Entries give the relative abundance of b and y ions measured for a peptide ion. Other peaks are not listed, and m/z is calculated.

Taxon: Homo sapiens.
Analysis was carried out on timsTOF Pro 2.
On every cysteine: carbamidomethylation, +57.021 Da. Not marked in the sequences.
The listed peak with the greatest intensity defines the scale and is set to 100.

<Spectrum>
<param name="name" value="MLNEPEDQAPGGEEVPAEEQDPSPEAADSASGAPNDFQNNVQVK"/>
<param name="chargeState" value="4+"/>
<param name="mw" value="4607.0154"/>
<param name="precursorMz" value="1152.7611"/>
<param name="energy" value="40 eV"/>
<x>147.113 245.132 359.175 374.240 473.308 488.217 587.351 603.299 651.826 687.344 701.394 714.313 715.855 759.371 829.340 829.453 838.405 931.437 957.398 976.521 1028.435 1031.477 1080.004 1091.548 1123.520 1125.488 1172.046 1182.510 1205.591 1239.531 1293.589 1302.644 1368.574 1373.681 1422.631 1430.702 1497.616 1506.676 1517.734 1588.771 1596.685 1620.732 1675.803 1693.737 1790.801 1790.830 1861.868 1932.905</x>
<intensity>100 10 7 9 7 12 19 2 29 19 10 7 11 9 4 12 5 5 10 7 28 8 6 10 7 5 12 2 4 7 2 27 4 10 8 9 8 11 9 6 11 11 4 7 5 3 4 2</intensity>
<ion>"y1" "b2" "b3" "y3" "y4" "b4" "y5" "y10 2+" "y11 2+" "y12 2+" "y6" "b6" "y13 2+" "y14 2+" "b7" "y7" "y16 2+" "y18 2+" "b8" "y8" "b9" "y20 2+" "y21 2+" "y9" "y22 2+" "b10" "y23 2+" "b11" "y10" "b12" "y25 2+" "y11" "b13" "y12" "y27 2+" "y13" "b14" "y29 2+" "y14" "y15" "b15" "y31 2+" "y16" "b16" "y35 2+" "y17" "y18" "y19"</ion>
</Spectrum>

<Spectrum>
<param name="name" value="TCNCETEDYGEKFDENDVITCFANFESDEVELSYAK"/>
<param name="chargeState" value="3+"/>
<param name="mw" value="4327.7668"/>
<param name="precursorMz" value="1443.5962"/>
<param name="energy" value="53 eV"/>
<x>147.113 262.086 376.129 381.213 468.245 536.159 581.329 665.202 710.372 766.249 809.440 875.322 895.292 938.483 954.920 1010.319 1053.510 1054.378 1103.912 1111.520 1140.542 1173.382 1210.978 1230.404 1269.584 1290.994 1348.089 1359.446 1416.653 1485.671 1487.541 1530.696 1601.733 1634.610 1748.801 1749.637 1832.793 1878.679 1908.832 1977.330 1992.722</x>
<intensity>100 55 60 63 45 53 56 53 58 48 42 65 33 48 49 34 44 45 60 61 55 33 61 42 76 29 40 35 41 60 45 63 39 15 50 10 15 8 34 23 19</intensity>
<ion>"y1" "b2" "b3" "y3" "y4" "b4" "y5" "b5" "y6" "b6" "y7" "b14 2+" "b7" "y8" "y16 2+" "b8" "y9" "b17 2+" "b18 2+" "y19 2+" "y10" "b9" "b20 2+" "b10" "y11" "b21 2+" "y23 2+" "b11" "y12" "y25 2+" "b12" "y13" "y14" "b13" "y15" "b14" "y31 2+" "b15" "y16" "y33 2+" "b16"</ion>
</Spectrum>

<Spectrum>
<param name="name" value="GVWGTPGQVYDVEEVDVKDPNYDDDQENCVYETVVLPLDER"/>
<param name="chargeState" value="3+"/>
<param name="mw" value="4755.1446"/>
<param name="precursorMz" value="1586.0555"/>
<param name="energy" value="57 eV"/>
<x>304.162 400.198 419.188 501.246 598.298 629.325 655.320 742.409 841.478 882.447 1041.594 1086.018 1170.636 1224.571 1259.605 1333.700 1388.648 1432.768 1463.656 1513.190 1592.799 1616.759 1749.281 1937.860 1958.949 1963.943 1987.394</x>
<intensity>61 45 48 57 67 100 54 79 42 22 19 33 52 52 45 45 38 28 43 78 23 70 52 13 34 19 52</intensity>
<ion>"y2" "b4" "y3" "b5" "b6" "y5" "b7" "y6" "y7" "b9" "y9" "b20 2+" "y10" "b22 2+" "b12" "y11" "b13" "y12" "y24 2+" "y25 2+" "y13" "b15" "y29 2+" "y32 2+" "b18" "y16" "y33 2+"</ion>
</Spectrum>

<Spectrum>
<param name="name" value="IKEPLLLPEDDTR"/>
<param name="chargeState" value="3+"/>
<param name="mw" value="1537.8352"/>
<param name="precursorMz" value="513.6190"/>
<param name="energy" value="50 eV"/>
<x>175.119 242.186 276.167 291.186 366.662 371.229 391.194 404.271 468.282 506.221 581.366 635.263 649.335 694.450 732.316 807.534 845.400 958.484 1071.568 1168.621 1297.663</x>
<intensity>20 16 94 18 19 18 31 8 9 31 30 47 6 11 100 8 11 8 4 11 2</intensity>
<ion>"y1" "b2" "y2" "b5 2+" "y6 2+" "b3" "y3" "b7 2+" "b4" "y4" "b5" "y5" "y11 2+" "b6" "y6" "b7" "y7" "y8" "y9" "y10" "y11"</ion>
</Spectrum>

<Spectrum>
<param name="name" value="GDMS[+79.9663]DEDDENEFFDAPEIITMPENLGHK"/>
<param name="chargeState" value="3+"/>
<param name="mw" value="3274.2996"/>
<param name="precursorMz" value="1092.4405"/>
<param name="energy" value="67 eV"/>
<x>284.172 341.193 397.711 454.277 463.232 471.095 568.320 570.298 586.121 626.840 697.363 715.164 739.887 775.406 794.416 830.191 832.919 906.453 925.456 945.218 979.988 1026.504 1044.509 1074.260 1139.588 1166.052 1188.303 1223.565 1252.672 1281.079 1317.346 1345.600 1381.714 1403.113 1464.414 1478.767 1549.804 1565.104 1611.483 1664.831 1726.510 1797.547</x>
<intensity>69 27 29 36 26 10 41 71 29 52 34 47 70 46 100 12 13 37 35 27 36 38 28 13 54 27 32 9 4 26 9 17 4 13 23 9 16 23 24 21 24 11</intensity>
<ion>"y2" "y3" "y7 2+" "y4" "y8 2+" "b4" "y5" "y10 2+" "b5" "y11 2+" "y6" "b6" "y13 2+" "y14 2+" "y7" "b7" "y15 2+" "y16 2+" "y8" "b8" "y17 2+" "y9" "y18 2+" "b9" "y10" "y20 2+" "b10" "y21 2+" "y11" "y22 2+" "b11" "y23 2+" "y12" "y24 2+" "b12" "y13" "y14" "b27 2+" "b13" "y15" "b14" "b15"</ion>
</Spectrum>

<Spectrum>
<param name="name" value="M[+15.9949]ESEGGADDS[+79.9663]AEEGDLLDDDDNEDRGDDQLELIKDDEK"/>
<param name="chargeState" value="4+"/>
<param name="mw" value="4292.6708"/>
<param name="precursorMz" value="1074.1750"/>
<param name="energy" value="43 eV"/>
<x>147.113 276.155 277.085 364.117 391.182 493.160 506.209 550.181 607.203 615.832 634.304 678.240 747.388 793.267 837.421 860.472 908.294 989.515 1016.477 1073.990 1075.292 1102.599 1131.504 1146.329 1189.017 1230.658 1246.531 1275.372 1303.073 1345.685 1359.615 1404.414 1417.128 1445.639 1510.160 1517.733 1574.682 1576.463 1673.834 1808.726 1872.756</x>
<intensity>64 28 29 39 29 48 38 17 10 16 100 24 16 52 26 39 26 21 50 49 24 12 28 13 16 15 35 11 41 12 13 23 16 12 16 7 16 10 20 7 15</intensity>
<ion>"y1" "y2" "b2" "b3" "y3" "b4" "y4" "b5" "b6" "y10 2+" "y5" "b7" "y6" "b8" "y14 2+" "y7" "b9" "y8" "y17 2+" "y18 2+" "b10" "y9" "y19 2+" "b11" "y20 2+" "y10" "y21 2+" "b12" "y22 2+" "y11" "y23 2+" "b13" "y24 2+" "y25 2+" "y26 2+" "y13" "y27 2+" "b15" "y14" "y31 2+" "y33 2+"</ion>
</Spectrum>

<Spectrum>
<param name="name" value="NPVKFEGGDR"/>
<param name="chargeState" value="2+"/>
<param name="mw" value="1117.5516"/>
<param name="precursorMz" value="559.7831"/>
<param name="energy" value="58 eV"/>
<x>175.119 212.103 290.146 311.171 347.167 404.189 533.231 680.300 715.377 772.399 808.395 907.463 1004.516</x>
<intensity>34 35 19 15 52 54 72 100 23 11 92 55 23</intensity>
<ion>"y1" "b2" "y2" "b3" "y3" "y4" "y5" "y6" "b6" "b7" "y7" "y8" "y9"</ion>
</Spectrum>

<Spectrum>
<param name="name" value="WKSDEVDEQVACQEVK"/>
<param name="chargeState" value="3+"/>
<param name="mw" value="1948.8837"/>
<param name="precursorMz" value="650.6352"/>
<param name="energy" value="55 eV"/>
<x>246.181 259.124 315.182 332.160 367.679 375.224 402.214 430.693 495.214 503.282 517.241 644.296 646.283 663.313 717.332 734.350 745.352 818.362 833.419 860.378 902.396 961.477 989.421 1090.520 1117.480 1205.547 1216.548 1287.585</x>
<intensity>22 9 12 9 15 15 14 18 16 28 21 7 31 45 9 100 15 3 47 51 7 12 27 8 17 8 13 3</intensity>
<ion>"y2" "b4 2+" "b2" "y5 2+" "y6 2+" "y3" "b3" "b7 2+" "b8 2+" "y4" "b4" "b11 2+" "b5" "y5" "y12 2+" "y6" "b6" "y14 2+" "y7" "b7" "b15 2+" "y8" "b8" "y9" "b9" "y10" "b10" "b11"</ion>
</Spectrum>

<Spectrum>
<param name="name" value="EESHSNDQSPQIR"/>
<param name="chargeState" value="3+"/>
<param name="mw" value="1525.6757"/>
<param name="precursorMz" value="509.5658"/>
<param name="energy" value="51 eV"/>
<x>175.119 416.262 513.314 570.215 728.405</x>
<intensity>47 82 100 89 88</intensity>
<ion>"y1" "y3" "y4" "b5" "y6"</ion>
</Spectrum>

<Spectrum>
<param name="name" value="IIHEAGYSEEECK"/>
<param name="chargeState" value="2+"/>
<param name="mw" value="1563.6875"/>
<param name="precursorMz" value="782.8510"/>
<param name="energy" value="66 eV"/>
<x>227.175 307.143 364.234 436.186 493.277 564.314 565.229 621.336 694.271 781.303 784.399 871.431 944.367 1000.473 1001.388 1072.425 1129.516 1201.468 1258.559 1338.527 1418.589</x>
<intensity>17 38 100 30 31 18 25 18 28 31 13 9 14 14 76 76 24 42 8 24 10</intensity>
<ion>"b2" "y2" "b3" "y3" "b4" "b5" "y4" "b6" "y5" "y6" "b7" "b8" "y7" "b9" "y8" "y9" "b10" "y10" "b11" "y11" "b12"</ion>
</Spectrum>

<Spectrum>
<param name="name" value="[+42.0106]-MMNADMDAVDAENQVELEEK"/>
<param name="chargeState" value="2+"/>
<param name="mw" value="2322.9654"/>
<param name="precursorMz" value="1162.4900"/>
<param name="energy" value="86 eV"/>
<x>276.155 305.099 405.198 419.142 490.179 518.282 605.206 647.325 736.246 746.393 851.273 874.452 922.310 988.495 1021.379 1117.537 1188.574 1303.601 1402.670 1473.707 1578.587 1588.734 1677.655 1719.774 1834.801 1905.838</x>
<intensity>95 58 55 73 93 48 100 90 60 44 39 25 58 30 33 12 36 63 20 27 49 44 34 45 32 18</intensity>
<ion>"y2" "b2" "y3" "b3" "b4" "y4" "b5" "y5" "b6" "y6" "b7" "y7" "b8" "y8" "b9" "y9" "y10" "y11" "y12" "y13" "b14" "y14" "b15" "y15" "y16" "y17"</ion>
</Spectrum>

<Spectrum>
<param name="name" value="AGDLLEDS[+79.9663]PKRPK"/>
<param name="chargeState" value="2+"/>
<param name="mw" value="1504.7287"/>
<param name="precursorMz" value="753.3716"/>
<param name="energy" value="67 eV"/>
<x>244.093 244.166 357.177 400.267 470.261 528.362 599.304 625.414 714.330 792.413 881.329 907.440 1036.482 1106.477 1149.566 1262.578 1377.677</x>
<intensity>100 35 40 27 17 19 10 65 21 29 15 12 18 6 25 9 5</intensity>
<ion>"b3" "y2" "b4" "y3" "b5" "y4" "b6" "y5" "b7" "y6" "b8" "y7" "y8" "b10" "y9" "b11" "y11"</ion>
</Spectrum>

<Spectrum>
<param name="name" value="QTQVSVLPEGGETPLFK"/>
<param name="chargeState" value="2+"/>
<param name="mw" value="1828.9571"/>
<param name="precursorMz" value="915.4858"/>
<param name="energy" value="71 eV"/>
<x>230.114 294.181 358.172 457.241 504.318 544.273 605.366 756.425 791.430 848.451 977.494 1074.547 1187.631 1286.699 1373.731 1472.800 1536.790 1600.858</x>
<intensity>62 68 45 52 95 61 41 45 39 8 43 100 23 18 19 39 17 46</intensity>
<ion>"b2" "y2" "b3" "b4" "y4" "b5" "y5" "b7" "y7" "y8" "y9" "y10" "y11" "y12" "y13" "y14" "b15" "y15"</ion>
</Spectrum>